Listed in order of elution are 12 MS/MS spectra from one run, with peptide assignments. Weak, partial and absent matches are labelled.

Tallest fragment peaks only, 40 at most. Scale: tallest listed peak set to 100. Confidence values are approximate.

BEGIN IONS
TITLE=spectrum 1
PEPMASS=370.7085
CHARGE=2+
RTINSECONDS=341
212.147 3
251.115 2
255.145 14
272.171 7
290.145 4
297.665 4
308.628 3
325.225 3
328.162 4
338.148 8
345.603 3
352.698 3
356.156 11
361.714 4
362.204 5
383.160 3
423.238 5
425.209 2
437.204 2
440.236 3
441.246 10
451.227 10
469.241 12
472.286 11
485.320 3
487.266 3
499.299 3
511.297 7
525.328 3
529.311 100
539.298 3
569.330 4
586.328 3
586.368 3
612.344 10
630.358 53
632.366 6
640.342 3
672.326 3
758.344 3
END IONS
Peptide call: QT(-h2o)GSLPR, likely, 70%
Ion assignments:
529.311  y5
255.145  y2-NH3
469.241  b5
472.286  y4
356.156  b4
451.227  b5-H2O
612.344  y6
441.246  a5
338.148  b4-H2O
272.171  y2
511.297  y5-H2O
328.162  a4
251.115  b3-H2O

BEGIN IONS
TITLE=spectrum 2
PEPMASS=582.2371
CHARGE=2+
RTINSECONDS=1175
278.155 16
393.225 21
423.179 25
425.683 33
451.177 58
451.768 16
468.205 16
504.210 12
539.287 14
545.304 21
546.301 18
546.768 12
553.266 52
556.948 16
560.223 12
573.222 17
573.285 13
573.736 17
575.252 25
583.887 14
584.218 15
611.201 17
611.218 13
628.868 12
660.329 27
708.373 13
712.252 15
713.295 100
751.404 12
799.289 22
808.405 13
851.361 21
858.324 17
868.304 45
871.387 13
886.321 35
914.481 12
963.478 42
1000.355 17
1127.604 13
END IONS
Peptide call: C(pyrocam)GIHC(cam)TSSMK, likely, 70%
Ion assignments:
713.295  y6
451.177  b4
553.266  y5
868.304  b8-H2O
886.321  b8
425.683  y7 2+
423.179  a4
799.289  b7
858.324  a8
611.201  b5
278.155  y2
468.205  int(GIHC(cam))
712.252  b6

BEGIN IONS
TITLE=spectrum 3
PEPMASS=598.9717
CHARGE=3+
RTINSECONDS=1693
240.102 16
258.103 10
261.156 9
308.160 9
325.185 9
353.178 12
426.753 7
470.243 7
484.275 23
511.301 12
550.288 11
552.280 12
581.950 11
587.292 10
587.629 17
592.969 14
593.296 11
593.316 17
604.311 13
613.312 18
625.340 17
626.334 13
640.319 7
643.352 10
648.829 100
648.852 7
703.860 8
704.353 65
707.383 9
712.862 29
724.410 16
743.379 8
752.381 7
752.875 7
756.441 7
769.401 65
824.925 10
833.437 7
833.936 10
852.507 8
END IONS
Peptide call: EQLQAEEDKVNHINK, toss-up, 50% / EQLQAEEDKVNHLNK, toss-up, 50%
I/L variants: identical fragment masses.
Ion assignments under the best match:
648.829  y11 2+
769.401  y13 2+
704.353  y12-NH3 2+
712.862  y12 2+
484.275  y8 2+
613.312  y10 2+
625.340  y5
240.102  b2-H2O
724.410  y6
592.969  precursor-H2O 3+
604.311  y10-H2O 2+
552.280  b5-H2O
353.178  b3-H2O
511.301  y4
593.296  precursor-NH3 3+
824.925  y14-NH3 2+
833.936  y14 2+ iso1
258.103  b2
261.156  y2
707.383  y6-NH3
703.860  y12-H2O 2+
852.507  y7
833.437  y14 2+
426.753  y7 2+
640.319  y11-NH3 2+

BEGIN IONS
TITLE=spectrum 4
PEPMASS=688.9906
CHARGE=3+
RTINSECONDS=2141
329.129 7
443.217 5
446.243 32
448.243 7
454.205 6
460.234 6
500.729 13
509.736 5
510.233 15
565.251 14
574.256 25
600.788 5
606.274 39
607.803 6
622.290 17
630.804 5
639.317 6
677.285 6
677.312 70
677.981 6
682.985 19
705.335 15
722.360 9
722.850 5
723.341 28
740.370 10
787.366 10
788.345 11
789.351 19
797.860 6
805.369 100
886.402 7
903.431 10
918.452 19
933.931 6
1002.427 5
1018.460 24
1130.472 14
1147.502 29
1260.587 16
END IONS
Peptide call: no confident match

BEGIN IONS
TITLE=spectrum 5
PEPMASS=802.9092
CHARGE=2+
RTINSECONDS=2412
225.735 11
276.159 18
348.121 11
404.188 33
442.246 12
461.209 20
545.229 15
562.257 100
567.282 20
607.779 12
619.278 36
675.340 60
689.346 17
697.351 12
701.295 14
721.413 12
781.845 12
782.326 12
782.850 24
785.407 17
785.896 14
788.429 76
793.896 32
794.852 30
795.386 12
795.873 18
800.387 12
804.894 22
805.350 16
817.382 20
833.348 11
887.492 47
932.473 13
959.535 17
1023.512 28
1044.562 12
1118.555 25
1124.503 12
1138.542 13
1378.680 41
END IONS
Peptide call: VQTGTC(cam)AVLITGNN(deam)R, likely, 65% / VQTGTC(cam)AVLITGN(deam)NR, long shot, 35%
The peaks do not settle the modification site.
Ion assignments under the best match:
562.257  y5
788.429  y7
675.340  y6
887.492  y8
404.188  y3
793.896  precursor-H2O 2+
1118.555  y10
461.209  y4
817.382  b8
689.346  y13 2+
545.229  y5-NH3
701.295  b7-NH3

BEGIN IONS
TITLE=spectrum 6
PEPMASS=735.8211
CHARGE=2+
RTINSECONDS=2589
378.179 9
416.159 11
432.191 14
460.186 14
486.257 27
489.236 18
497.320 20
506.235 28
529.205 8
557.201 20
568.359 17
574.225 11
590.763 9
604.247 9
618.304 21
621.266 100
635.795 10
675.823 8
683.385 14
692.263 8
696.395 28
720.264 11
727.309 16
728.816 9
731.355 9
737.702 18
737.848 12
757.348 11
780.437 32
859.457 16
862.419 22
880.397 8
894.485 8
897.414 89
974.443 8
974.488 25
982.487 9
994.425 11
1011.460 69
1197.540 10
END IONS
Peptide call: none found

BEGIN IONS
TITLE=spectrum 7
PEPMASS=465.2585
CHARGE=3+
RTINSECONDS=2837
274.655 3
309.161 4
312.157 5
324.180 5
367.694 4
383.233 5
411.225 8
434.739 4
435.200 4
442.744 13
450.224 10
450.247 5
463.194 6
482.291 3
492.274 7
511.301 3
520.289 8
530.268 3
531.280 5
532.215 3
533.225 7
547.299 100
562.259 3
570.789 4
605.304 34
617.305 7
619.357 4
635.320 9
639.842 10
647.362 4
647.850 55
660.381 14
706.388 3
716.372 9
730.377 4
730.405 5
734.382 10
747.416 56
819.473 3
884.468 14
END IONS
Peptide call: VLT(-h2o)DVHSIPQFR, toss-up, 55% / VLTD(-h2o)VHSIPQFR, long shot, 30%
The peaks do not settle the modification site.
Ion assignments under the best match:
547.299  y4
747.416  y6
647.850  y11 2+
660.381  y5
884.468  y7
442.744  y7 2+
734.382  b7
716.372  b7-H2O
411.225  b4
492.274  y8 2+
383.233  a4
324.180  b6 2+
312.157  int(LT(-h2o)D)
450.247  y3
619.357  a6
367.694  b7 2+
647.362  b6
435.200  int(T(-h2o)DVH)
706.388  a7
530.268  y4-NH3

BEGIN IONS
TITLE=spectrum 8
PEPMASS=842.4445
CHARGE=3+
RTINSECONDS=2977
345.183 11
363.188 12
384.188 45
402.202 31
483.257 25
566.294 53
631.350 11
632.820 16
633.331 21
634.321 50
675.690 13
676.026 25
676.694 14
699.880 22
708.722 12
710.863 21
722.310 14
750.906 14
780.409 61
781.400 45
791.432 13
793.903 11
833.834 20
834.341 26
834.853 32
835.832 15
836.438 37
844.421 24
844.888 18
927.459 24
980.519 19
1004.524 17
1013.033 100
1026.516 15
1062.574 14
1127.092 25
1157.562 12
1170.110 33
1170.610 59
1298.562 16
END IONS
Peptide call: no peptide assigned

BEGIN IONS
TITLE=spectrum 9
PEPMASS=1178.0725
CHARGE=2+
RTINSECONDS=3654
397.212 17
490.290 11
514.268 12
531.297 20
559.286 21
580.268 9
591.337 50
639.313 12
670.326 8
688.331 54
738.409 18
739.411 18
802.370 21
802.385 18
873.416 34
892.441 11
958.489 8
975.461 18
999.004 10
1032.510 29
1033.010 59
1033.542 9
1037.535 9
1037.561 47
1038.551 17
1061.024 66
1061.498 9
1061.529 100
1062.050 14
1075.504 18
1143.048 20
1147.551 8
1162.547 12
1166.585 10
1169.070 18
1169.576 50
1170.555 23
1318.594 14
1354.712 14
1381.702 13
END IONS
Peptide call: AYGPGLE(cam)GATTNEPTTFTIETK, long shot, 35%
Ion assignments:
1061.529  y20 2+ iso1
1061.024  y20 2+
1033.010  y19 2+ iso1
591.337  y5
1169.576  precursor-NH3 2+
1037.561  y9
873.416  b9
1032.510  y19 2+
559.286  b6
802.370  b8
531.297  a6
975.461  y18-NH3 2+
1075.504  b11
738.409  y6
1169.070  precursor-H2O 2+
1318.594  b13
1381.702  y12
490.290  y4
1166.585  y10

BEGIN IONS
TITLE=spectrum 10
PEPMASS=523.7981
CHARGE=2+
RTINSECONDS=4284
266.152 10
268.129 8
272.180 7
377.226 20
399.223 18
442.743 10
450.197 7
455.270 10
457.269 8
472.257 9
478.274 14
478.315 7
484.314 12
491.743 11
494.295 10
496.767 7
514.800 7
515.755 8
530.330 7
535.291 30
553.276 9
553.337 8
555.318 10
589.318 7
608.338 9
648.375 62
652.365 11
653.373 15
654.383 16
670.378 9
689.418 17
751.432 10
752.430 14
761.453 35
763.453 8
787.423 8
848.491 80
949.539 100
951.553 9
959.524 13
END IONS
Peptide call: PTSILGTVMK, likely, 70% / PTSLLGTVMK, long shot, 30%
I/L variants: identical fragment masses.
Ion assignments under the best match:
949.539  y9
848.491  y8
648.375  y6
761.453  y7
535.291  y5
377.226  y3
399.223  b4
478.274  y4
652.365  b7-H2O
751.432  b8-H2O
494.295  b5-H2O
670.378  b7
268.129  b3-H2O

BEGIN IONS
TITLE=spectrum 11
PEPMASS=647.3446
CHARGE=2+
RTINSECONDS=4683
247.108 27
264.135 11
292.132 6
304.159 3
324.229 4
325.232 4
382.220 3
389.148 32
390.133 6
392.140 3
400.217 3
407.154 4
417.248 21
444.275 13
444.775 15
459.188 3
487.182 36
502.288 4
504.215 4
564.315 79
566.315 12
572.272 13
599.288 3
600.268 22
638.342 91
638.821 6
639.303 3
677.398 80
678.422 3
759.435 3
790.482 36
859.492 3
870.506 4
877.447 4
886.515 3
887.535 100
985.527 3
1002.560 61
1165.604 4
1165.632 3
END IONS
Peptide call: QYDPLLFLER, likely, 75%
Ion assignments:
887.535  y7
638.342  precursor-H2O 2+
677.398  y5
564.315  y4
1002.560  y8
487.182  b4-NH3
790.482  y6
389.148  b3-H2O
600.268  b5-NH3
417.248  y3
444.275  y7 2+
264.135  a2
638.821  precursor-NH3 2+
292.132  b2
390.133  b3-NH3
877.447  b7
324.229  int(PLL)
870.506  y7-NH3
407.154  b3
504.215  b4
1165.632  y9
304.159  y2
599.288  b5-H2O
985.527  y8-NH3
400.217  y3-NH3

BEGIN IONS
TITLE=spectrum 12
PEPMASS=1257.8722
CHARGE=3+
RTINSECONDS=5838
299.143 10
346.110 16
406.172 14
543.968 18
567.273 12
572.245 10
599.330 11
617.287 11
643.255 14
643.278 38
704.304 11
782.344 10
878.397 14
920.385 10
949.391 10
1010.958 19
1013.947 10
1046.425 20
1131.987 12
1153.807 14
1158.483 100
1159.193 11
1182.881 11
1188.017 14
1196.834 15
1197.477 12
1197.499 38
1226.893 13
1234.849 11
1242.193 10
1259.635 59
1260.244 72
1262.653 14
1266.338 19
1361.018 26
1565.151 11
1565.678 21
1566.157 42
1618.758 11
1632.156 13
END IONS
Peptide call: ALDPDMPDDEVEQIISEVDEDGSGTVDYEEFYK and a sodium ion in place of a proton (+21.982 Da), position not fixed by the fragments, long shot, 30%
Ion assignments:
643.278  b6
878.397  y6
1565.151  y27 2+

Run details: Sample organism: Adineta vaga. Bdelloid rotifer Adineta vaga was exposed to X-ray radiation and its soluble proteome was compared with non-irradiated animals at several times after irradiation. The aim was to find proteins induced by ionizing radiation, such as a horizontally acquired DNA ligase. Recorded for this sample: material: whole animal soluble protein extract. Proteolysis: trypsin. Measured on timsTOF Pro.